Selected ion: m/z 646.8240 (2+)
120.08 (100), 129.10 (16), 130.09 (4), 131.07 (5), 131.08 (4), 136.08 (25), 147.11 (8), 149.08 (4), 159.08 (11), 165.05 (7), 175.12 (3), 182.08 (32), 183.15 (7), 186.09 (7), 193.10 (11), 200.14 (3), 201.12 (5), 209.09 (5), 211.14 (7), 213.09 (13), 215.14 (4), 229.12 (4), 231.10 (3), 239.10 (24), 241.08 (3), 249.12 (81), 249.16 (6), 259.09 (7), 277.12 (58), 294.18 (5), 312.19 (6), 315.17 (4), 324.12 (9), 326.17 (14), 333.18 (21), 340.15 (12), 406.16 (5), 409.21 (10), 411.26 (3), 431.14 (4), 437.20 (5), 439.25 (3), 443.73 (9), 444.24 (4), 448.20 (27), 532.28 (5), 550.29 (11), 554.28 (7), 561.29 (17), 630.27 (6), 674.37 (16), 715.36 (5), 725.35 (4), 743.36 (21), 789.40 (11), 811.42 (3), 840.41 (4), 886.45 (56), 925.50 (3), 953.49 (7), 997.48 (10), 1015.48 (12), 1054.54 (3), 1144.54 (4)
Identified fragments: y1 +Y (182.08), y2 +G (239.10), y3 +T (340.15), y5 +PL (550.29), b2 +AK (200.14), b3 +D (315.17), b6 +EGE (630.27), b7 +L (743.36), b8 +P (840.41), b9 +L (953.49), b10 +T (1054.54), y5-H2O (532.28), b7-H2O (725.35), a7 (715.36), a9 (925.50), imm(Y) (136.08)
First choice: AKDEGELPLTGY, 0.99
Monoisotopic mass: 1291.6296 Da | Error: +3.0 ppm | Intensity explained: 21% | Organism: Marchantia polymorpha | Order not fixed by the main ion series: A1-K2, E4-E6

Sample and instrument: Sample species: Marchantia polymorpha. Digestion protease: trypsin. The measurements used Orbitrap Exploris 480 as the mass spectrometer and HCD for fragmentation.